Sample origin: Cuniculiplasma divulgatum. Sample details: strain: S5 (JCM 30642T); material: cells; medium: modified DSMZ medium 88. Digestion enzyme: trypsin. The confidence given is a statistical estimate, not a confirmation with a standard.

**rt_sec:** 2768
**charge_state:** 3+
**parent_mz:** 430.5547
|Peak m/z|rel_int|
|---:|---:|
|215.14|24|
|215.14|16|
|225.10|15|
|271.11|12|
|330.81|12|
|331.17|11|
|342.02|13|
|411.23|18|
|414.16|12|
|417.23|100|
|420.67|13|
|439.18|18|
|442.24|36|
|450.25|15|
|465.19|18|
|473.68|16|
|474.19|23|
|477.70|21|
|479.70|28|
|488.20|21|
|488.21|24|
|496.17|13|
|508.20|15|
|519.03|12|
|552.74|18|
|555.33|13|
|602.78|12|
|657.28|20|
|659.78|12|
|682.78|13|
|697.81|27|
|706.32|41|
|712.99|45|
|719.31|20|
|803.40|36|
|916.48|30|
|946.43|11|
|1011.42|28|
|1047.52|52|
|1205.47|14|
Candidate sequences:
- EIMIDRDEIR (probable, 90%)
Modified residues: none
Elemental formula: C53H92N16O19S
Monoisotopic mass: 1288.6445 Da
Error: -1.8 ppm
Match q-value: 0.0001
Species: Cuniculiplasma divulgatum
Precursor neutral mass: 1288.642 Da
Residues whose order the peaks leave open: E1-I2, D5-R10
Annotated peaks: y8 = 1047.52; y6 = 803.40; y7 = 916.48; a2 = 215.14